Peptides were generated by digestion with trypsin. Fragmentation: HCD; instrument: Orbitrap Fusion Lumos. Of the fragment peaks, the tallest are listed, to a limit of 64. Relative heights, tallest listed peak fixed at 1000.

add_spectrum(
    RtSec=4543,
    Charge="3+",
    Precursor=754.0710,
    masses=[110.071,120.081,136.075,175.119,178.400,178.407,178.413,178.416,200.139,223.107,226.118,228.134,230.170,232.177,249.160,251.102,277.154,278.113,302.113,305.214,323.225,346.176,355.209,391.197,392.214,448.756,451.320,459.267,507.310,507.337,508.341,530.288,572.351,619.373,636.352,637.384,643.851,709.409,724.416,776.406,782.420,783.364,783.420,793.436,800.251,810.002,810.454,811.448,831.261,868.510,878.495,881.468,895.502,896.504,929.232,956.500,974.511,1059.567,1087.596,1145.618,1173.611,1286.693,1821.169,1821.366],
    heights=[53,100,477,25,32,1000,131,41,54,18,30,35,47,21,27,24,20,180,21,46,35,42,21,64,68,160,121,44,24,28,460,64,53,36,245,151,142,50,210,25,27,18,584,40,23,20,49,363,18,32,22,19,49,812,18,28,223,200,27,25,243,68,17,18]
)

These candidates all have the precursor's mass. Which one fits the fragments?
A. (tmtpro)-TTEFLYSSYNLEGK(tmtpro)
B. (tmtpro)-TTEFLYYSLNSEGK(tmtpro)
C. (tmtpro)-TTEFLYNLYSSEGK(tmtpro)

(tmtpro)-TTEFLYNLYSSEGK(tmtpro), choice C.

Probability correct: 0.99
Explained peaks:
mz,ion
120.081,imm. F
136.075,imm. Y
200.139,internal NL-CO
223.107,internal YS-CO
228.134,internal NL
249.160,internal LY-CO
251.102,internal YS
277.154,internal LY
278.113,internal YN
305.214,tag ion
391.197,internal LYN
451.320,y1+
507.310,b2+
508.341,y2+
619.373,y3-H2O+
636.352,b3+
637.384,y3+
724.416,y4+
783.420,b4+
793.436,y5-H2O+
811.448,y5+
868.510,a5+
878.495,b5-H2O+
896.504,b5+
956.500,y6-H2O+
974.511,y6+
1059.567,b6+
1087.596,y7+
1145.618,a7+
1173.611,b7+
1286.693,b8+